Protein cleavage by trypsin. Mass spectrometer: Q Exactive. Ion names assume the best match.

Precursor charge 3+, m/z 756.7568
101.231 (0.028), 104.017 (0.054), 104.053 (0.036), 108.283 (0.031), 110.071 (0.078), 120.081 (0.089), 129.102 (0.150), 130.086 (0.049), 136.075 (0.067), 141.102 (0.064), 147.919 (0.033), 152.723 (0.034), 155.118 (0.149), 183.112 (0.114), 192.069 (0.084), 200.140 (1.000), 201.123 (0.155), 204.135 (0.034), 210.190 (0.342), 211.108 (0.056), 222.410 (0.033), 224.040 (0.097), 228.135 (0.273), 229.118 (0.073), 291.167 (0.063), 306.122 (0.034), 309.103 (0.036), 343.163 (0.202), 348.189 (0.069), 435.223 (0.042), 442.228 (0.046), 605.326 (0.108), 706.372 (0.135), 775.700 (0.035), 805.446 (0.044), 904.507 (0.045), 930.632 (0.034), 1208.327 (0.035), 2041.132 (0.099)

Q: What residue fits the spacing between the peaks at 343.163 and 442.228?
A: Gap 99.065: valine (V), residue mass 99.068.

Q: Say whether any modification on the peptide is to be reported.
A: None.

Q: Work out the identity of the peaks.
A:
200.140,a2
228.135,b2
343.163,b3
201.123,int. VT
129.102,y1-H2O
706.372,y8
183.112,int. VT-H2O
605.326,y7
2041.132,y20
229.118,int. ID
348.189,y4
291.167,y3
211.108,b2-NH3
130.086,y1-NH3
442.228,b4
904.507,y10
805.446,y9
435.223,y5
204.135,y2

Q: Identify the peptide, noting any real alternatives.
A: NIDVTIPRDQLVVVTGLSGSGK
Confidence: 0.99

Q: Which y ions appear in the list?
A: y2, y3, y4, y5, y7, y8, y9, y10 and y20.